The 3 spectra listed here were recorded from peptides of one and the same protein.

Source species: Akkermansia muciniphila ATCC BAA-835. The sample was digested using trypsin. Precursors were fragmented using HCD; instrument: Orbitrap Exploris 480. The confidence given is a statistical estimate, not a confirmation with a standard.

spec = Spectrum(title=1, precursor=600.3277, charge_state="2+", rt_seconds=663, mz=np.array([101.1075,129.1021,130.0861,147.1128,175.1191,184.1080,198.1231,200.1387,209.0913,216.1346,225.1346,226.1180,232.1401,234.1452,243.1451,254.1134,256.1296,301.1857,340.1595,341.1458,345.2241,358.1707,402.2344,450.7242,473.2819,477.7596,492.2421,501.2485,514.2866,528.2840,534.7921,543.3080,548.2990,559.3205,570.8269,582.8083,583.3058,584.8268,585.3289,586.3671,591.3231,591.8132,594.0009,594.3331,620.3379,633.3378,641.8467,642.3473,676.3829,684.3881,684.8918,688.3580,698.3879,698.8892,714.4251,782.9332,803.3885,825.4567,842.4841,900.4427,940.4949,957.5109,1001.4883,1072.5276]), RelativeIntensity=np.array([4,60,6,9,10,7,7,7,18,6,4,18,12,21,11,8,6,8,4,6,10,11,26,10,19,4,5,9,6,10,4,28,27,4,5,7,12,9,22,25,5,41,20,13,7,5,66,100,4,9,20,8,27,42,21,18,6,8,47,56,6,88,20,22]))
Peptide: NKDQQIQLGR [very high, 99%]
Ion assignments: 101.11 (Imm-K), 175.12 (y1), 225.13 (b2-H2O), 226.12 (b2-NH3), 232.14 (y2), 243.15 (b2), 340.16 (b3-H2O), 341.15 (b3-NH3), 345.22 (y3), 358.17 (b3), 473.28 (y4), 534.79 (y9-NH3^2), 543.31 (y9^2), 586.37 (y5), 591.32 (precursor-H2O^2), 591.81 (precursor-NH3^2), 714.43 (y6), 825.46 (y7-NH3), 842.48 (y7), 957.51 (y8)
Probably co-isolated: KATPDELEAAR/2 at m/z 600.81, with 200.14 (b2), 301.19 (b3), 559.32 (y5), 688.36 (y6), 803.39 (y7), 900.44 (y8), 1001.49 (y9), 1072.53 (y10)

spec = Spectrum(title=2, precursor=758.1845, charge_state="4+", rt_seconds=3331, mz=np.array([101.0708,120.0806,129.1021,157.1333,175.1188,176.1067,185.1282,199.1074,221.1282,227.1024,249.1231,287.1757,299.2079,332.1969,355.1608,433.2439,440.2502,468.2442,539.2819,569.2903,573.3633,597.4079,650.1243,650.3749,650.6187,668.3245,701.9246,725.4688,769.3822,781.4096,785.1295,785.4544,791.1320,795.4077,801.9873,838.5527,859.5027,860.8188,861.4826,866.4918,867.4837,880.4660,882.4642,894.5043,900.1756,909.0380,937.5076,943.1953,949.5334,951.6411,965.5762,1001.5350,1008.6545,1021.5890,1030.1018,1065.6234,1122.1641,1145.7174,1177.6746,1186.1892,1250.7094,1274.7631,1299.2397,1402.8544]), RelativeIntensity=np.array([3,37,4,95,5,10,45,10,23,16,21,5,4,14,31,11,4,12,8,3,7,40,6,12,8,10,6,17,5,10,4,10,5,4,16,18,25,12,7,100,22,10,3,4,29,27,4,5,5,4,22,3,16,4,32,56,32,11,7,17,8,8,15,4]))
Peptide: AIFTPEQLAELVDSIKEHGIIQPLIVR [very high, 99%]
Ion assignments: 101.07 (Imm-Q), 120.08 (Imm-F), 157.13 (a2), 175.12 (y1), 185.13 (b2), 199.11 (int. TP), 221.13 (int. FT-CO), 227.10 (int. PE), 249.12 (int. FT), 299.21 (y5^2), 332.20 (b3), 355.16 (int. PEQ), 433.24 (b4), 468.24 (int. PEQL), 539.28 (int. PEQLA), 573.36 (y10^2), 597.41 (y5), 668.32 (int. PEQLAE), 701.92 (y12^2), 725.47 (y6), 769.38 (b7-H2O), 791.13 (y21^3), 801.99 (y14^2), 838.55 (y7), 859.50 (y15^2), 866.49 (y23^3), 882.46 (b8-H2O), 900.18 (y24^3), 909.04 (y16^2), 951.64 (y8), 965.58 (y17^2), 1008.65 (y9), 1021.59 (y18-NH3^2), 1030.10 (y18^2), 1065.62 (y19^2), 1122.16 (y20^2), 1145.72 (y10), 1177.67 (y21-NH3^2), 1186.19 (y21^2), 1250.71 (y22^2), 1274.76 (y11), 1299.24 (y23^2), 1402.85 (y12)

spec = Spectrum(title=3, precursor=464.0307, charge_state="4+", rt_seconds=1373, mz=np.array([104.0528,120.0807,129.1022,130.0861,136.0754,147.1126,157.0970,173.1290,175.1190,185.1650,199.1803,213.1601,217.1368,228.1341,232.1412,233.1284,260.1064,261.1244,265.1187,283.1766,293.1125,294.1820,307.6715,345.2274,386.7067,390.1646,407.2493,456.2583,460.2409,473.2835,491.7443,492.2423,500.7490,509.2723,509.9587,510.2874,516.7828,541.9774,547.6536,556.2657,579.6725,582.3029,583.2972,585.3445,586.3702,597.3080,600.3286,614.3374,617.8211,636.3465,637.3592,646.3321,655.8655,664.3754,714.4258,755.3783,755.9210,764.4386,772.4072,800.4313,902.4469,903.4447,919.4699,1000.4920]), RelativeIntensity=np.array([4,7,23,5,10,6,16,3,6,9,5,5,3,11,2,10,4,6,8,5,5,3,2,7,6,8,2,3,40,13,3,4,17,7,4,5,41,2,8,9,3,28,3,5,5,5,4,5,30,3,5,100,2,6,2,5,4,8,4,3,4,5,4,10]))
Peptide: VLLSLKNKDQQIQLGR [very high, 99%]
Ion assignments: 175.12 (y1), 185.17 (a2), 213.16 (b2), 232.14 (y2), 345.23 (y3), 456.26 (y4-NH3), 473.28 (y4), 509.96 (y13^3), 547.65 (y14^3), 585.34 (y15^3), 586.37 (y5), 600.33 (y10^2), 655.87 (y11-NH3^2), 664.38 (y11^2), 714.43 (y6), 755.92 (y13-NH3^2), 764.44 (y13^2)
Probably co-isolated: VGAMIFSAPGRER/3 at m/z 464.25, with 157.10 (b2), 228.13 (b3), 614.34 (y5), 772.41 (y7), 919.47 (y8)

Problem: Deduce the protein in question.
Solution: ParB-like partition protein (Amuc_0133, B2ULT3).

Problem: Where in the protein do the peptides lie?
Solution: AIFTPEQLAELVDSIKEHGIIQPLIVR (49-75), VLLSLKNKDQQIQLGR (191-206), NKDQQIQLGR (197-206).

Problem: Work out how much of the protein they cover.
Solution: 43 of its 294 residues (15%).